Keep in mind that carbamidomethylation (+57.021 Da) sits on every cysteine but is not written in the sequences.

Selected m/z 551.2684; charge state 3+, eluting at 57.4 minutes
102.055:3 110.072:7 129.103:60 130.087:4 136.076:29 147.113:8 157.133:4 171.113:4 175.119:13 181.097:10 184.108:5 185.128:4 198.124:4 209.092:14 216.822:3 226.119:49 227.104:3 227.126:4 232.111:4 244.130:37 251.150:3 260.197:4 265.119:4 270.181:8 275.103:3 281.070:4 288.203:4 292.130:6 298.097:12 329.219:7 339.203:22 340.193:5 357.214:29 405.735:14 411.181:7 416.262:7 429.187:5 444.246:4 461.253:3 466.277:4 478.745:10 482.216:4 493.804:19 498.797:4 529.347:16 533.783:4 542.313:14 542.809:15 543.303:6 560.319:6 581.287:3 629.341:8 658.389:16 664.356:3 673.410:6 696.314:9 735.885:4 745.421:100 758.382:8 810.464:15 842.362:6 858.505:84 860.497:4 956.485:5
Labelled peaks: 136.076 is immonium Y, 175.119 is y(1), 298.097 is b(2), 478.745 is y(7)++, 696.314 is b(6), 758.382 is y(5), 629.341 is y(4), 110.072 is immonium H, 411.181 is b(3), 956.485 is y(7), 466.277 is y(3), 482.216 is b(4), 102.055 is immonium E, 581.287 is b(5)
Proposed peptides:
1. CHLAVDPTEYYKR (confident)
Modified residues: only the fixed ones
Molecular formula: C73H110N20O22S
Calculated monoisotopic mass: 1650.7824 Da
Share of listed intensity explained: 16%
From protein: Mucin-2 (Muc2, Q80Z19)
Residues: 599-611

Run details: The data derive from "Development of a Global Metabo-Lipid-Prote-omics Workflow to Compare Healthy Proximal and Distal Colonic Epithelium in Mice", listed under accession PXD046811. Taxonomy: Mus musculus. Recorded for this sample: genotype: wild type; health: healthy. Proteins were subjected to digestion with trypsin. Acquisition details: instrument Q Exactive HF-X, fragmentation HCD.